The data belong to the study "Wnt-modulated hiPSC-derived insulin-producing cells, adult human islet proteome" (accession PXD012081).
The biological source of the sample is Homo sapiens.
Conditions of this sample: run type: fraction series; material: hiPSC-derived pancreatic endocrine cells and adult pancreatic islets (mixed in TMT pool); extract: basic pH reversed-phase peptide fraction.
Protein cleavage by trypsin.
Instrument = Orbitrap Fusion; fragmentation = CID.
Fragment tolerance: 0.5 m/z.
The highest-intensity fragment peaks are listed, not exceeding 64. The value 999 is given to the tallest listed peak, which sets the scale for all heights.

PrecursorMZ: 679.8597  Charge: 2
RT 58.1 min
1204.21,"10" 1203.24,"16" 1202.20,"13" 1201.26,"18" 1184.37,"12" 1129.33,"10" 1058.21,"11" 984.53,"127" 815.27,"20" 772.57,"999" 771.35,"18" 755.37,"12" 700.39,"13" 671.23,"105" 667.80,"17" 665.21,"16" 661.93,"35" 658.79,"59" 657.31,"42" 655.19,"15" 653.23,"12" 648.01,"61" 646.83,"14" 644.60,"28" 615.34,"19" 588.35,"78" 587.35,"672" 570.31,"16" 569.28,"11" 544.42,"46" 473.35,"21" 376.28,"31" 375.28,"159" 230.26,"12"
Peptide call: [+229.1629]-ANELDPDSLR (0.99)
Elemental formula: C54[13C]4H96N15[15N]O21
Monoisotopic mass: 1357.7040 Da
Error: +0.6 ppm
Source protein: Histone acetyltransferase KAT6B (KAT6B, Q8WYB5)
Location: 977-986
Measured neutral mass: 1357.705 Da
Order taken from the database: A1-E3, P6-D7, S8-R10
Peak identities:
375.28,y3
376.28,y3 13C
473.35,y4-17
544.42,b3
587.35,y5
588.35,y5 13C
657.31,b4
671.23,prec-18^2+
772.57,b5
984.53,b7